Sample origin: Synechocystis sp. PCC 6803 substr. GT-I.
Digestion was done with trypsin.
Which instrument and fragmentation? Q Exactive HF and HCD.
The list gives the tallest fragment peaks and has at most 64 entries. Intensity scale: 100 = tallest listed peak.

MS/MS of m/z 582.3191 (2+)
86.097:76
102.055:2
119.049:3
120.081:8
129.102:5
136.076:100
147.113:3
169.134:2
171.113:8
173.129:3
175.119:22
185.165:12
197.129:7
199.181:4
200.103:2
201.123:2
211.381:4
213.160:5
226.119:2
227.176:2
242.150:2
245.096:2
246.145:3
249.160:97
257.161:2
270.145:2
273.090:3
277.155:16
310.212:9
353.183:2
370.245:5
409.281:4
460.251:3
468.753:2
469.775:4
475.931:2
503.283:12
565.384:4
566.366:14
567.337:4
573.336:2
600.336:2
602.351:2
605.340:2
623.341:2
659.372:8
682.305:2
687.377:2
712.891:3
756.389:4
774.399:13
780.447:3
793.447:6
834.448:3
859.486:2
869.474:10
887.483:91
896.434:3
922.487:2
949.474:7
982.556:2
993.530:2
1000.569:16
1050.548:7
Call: LGAEGIFSLEK - confident, 99%
Molecular formula: C53H86N12O17 | Precursor error: +0.2 ppm | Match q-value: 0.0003 | From protein: Sll1265 protein (sll1265, P73551) | Location: 1364-1374 | Species: Synechocystis sp. | Observed mass: 1162.624 Da
Ions assigned: y1 +K (147.113); y5 (623.341); y7 +GI (793.447); y8 +E (922.487); y9 +A (993.530); y10 +G (1050.548); b2 +LG (171.113); b3 +A (242.150); y1-H2O (129.102); b4-H2O (353.183); imm. L/I (86.097); imm. E (102.055); imm. F (120.081)